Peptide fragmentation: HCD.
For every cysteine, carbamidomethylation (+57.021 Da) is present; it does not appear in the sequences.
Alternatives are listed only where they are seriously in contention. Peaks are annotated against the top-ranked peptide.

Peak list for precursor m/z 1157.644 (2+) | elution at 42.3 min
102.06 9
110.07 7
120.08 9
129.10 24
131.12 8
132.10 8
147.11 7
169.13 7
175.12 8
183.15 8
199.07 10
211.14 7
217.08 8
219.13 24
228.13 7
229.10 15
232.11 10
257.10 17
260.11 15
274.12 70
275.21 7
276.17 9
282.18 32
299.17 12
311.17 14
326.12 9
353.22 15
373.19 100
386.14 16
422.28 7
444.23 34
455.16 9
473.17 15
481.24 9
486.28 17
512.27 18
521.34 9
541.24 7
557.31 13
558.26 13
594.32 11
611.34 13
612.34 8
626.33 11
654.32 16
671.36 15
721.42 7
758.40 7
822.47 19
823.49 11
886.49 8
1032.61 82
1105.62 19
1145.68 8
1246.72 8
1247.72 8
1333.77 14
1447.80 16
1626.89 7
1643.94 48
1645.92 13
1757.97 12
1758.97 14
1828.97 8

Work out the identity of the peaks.
147.11 (y1) | 275.21 (y2) | 422.28 (y3) | 521.34 (y4) | 721.42 (y6) | 822.47 (y7) | 1032.61 (y9) | 1145.68 (y10) | 1246.72 (y11) | 1333.77 (y12) | 1447.80 (y13) | 1643.94 (y15) | 1757.97 (y16) | 274.12 (b2) | 373.19 (b3) | 486.28 (b4) | 557.31 (b5) | 671.36 (b6) | 129.10 (y1-H2O) | 1626.89 (y15-NH3) | 654.32 (b6-NH3) | 183.15 (int. IP-CO) | 211.14 (int. IP) | 232.11 (int. CV-CO) | 260.11 (int. CV) | 276.17 (int. FK) | 299.17 (int. IAN) | 311.17 (int. NPV) | 444.23 (int. CVIA) | 512.27 (int. PITAE) | 612.34 (int. PVNSTI) | 102.06 (Imm-E) | 120.08 (Imm-F) | 1247.72 (y11 13C) | 1758.97 (y16 13C)

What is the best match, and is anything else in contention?
ICVIANPVNSTIPITAEVFKK, probability 0.99

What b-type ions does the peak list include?
b2, b3, b4, b5 and b6.

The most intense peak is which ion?
At m/z 373.19 the ion is b3, which denotes the first 3 residues (ICV), charge 1+.

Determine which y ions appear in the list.
y1, y2, y3, y4, y6, y7, y9, y10, y11, y12, y13, y15 and y16.

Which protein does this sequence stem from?
Malate dehydrogenase, mitochondrial (MDH2, P40926), residues 137 to 157.